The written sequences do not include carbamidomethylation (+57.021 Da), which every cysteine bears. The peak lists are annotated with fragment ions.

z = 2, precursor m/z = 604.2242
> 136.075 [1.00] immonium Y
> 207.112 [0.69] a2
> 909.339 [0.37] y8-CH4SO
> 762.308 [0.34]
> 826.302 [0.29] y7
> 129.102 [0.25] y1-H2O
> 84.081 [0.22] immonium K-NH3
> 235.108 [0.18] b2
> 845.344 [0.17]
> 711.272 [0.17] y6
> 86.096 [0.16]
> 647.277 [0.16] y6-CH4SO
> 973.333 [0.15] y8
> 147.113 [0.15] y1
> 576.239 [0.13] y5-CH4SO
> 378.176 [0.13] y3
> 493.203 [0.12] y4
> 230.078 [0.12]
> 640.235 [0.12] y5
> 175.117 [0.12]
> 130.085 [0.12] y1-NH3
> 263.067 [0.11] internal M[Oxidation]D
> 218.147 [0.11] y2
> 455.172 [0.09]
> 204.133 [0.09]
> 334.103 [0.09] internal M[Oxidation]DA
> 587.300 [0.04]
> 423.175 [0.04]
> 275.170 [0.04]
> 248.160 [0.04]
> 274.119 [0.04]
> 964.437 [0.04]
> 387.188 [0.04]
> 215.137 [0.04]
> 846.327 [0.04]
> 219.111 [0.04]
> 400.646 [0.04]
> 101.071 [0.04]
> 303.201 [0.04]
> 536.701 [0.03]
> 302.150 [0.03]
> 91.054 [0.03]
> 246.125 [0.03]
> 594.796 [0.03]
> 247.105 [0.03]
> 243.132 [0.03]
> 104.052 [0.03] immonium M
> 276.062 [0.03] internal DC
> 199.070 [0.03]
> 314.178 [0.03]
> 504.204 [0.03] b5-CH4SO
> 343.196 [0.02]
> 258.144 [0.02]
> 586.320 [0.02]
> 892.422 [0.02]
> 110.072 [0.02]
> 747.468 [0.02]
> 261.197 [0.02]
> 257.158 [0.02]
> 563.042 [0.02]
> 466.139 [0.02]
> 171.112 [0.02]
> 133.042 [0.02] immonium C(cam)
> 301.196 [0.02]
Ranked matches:
1. AYM[Oxidation]DAM[Oxidation]DCAK, probability 99%
Modified residues: oxidation on M3 and oxidation on M6; Formula: C47H74N12O19S3; Theoretical neutral mass: 1206.4355 Da; Neutral mass: 1206.434 Da; Residues the ladder does not order: A1-Y2

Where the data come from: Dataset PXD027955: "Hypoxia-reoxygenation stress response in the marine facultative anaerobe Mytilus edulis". This one is from Mytilus edulis. Digestive gland mitochondria; Pro-Q Diamond phosphoprotein enrichment; short SDS-PAGE, in-gel reduction, alkylation, trypsin digestion, StageTip cleanup; nano-LC reversed phase ESI-MS/MS on Q Exactive Plus, label-free. Conditions of this sample: material: digestive gland mitochondria; extract: phosphoprotein enrichment; treatment: hypoxia-reoxygenation (10 min anoxia, 15 min reoxygenation). Enzyme used for proteolysis: trypsin.